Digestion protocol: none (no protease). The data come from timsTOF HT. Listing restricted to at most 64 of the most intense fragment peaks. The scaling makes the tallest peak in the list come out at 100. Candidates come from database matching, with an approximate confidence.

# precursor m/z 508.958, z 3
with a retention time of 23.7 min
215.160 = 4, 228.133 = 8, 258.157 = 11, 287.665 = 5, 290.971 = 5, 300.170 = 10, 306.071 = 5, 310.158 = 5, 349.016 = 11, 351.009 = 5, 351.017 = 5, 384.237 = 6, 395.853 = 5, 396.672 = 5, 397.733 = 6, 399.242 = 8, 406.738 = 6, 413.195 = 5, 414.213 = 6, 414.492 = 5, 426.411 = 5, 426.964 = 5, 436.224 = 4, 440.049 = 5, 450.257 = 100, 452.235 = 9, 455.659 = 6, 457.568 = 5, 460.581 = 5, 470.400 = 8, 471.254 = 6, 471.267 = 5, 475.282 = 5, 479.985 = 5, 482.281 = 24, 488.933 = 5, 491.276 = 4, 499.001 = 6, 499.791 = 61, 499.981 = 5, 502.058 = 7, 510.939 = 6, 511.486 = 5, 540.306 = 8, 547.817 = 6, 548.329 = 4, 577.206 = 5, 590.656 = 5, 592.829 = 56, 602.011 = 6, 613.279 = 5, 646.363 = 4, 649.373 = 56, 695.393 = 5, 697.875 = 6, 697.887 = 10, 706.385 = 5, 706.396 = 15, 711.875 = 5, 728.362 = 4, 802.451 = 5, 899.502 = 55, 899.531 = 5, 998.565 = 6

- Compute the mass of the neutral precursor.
  A neutral mass of 1523.852 Da follows from (m/z − 1.00728) × 3.

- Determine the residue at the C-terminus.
  Serine, i.e. S.

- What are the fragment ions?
  - y7, 802.451
- y8, 899.502
- y8^2, 450.257
- y9, 998.565
- y9^2, 499.791
- y10^2, 592.829
- y11^2, 649.373
- y12^2, 706.396
- y12^3, 471.267
- b2, 228.133
- y9-NH3^2, 491.276
- y12-NH3^2, 697.875
- internal IW, 300.170
- internal NIW, 414.213
- internal PQGRKQ, 695.393

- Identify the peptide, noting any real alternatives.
  LNIWVPQGRKQVS - very strong